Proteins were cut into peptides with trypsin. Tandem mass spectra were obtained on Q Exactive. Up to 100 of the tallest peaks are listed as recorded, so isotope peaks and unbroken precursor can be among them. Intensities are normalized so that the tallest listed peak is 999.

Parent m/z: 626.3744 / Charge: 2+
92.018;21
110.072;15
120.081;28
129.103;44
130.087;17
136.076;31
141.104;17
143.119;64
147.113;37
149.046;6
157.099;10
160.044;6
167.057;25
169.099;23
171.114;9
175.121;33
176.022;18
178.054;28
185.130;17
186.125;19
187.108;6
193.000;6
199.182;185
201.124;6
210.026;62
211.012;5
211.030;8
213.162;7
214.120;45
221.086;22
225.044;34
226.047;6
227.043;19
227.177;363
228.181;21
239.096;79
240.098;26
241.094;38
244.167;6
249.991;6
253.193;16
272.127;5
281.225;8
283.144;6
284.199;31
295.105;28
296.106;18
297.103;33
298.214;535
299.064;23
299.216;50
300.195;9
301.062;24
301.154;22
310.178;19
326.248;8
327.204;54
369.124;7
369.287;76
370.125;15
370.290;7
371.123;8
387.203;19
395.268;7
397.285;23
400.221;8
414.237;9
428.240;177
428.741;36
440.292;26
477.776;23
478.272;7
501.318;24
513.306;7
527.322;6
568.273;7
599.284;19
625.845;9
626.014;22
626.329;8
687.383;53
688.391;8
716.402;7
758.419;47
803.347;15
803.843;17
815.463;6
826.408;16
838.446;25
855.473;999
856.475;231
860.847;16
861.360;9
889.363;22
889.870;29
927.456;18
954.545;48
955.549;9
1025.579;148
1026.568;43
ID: LLAVPAGENVLR (99%)
Formula: C56H98N16O16
Error: -0.3 ppm
Share of listed intensity explained: 74%
Bond coverage: 7 of 11
Neutral mass: 1250.734 Da
Order not shown by the fragments: G7-E8, N9-L11
Ion assignments:
  141.104 internal-PA-CO
  143.119 internal-AV-CO
  169.099 internal-PA
  171.114 internal-AV
  175.121 y1
  185.130 internal-LA
  186.125 internal-NV-CO
  199.182 a2
  213.162 internal-VL
  214.120 internal-NV
  227.177 b2
  228.181 b2 iso1
  284.199 internal-LAV
  298.214 b3
  299.216 b3 iso1
  327.204 internal-NVL
  369.287 a4
  370.290 a4 iso1
  397.285 b4
  428.240 y8 2+
  428.741 y8 2+ iso1
  477.776 y9 2+
  501.318 y4
  568.273 internal-PAGENV
  687.383 y6
  688.391 y6 iso1
  758.419 y7
  838.446 y8-NH3
  855.473 y8
  856.475 y8 iso1
  954.545 y9
  955.549 y9 iso1
  1025.579 y10
Probable second peptide in the scan: LLVTGGLPDPDR, 2+, precursor 626.85. Ions: b3 326.248, y3 387.203, y5 599.284, y8 826.408, y9 927.456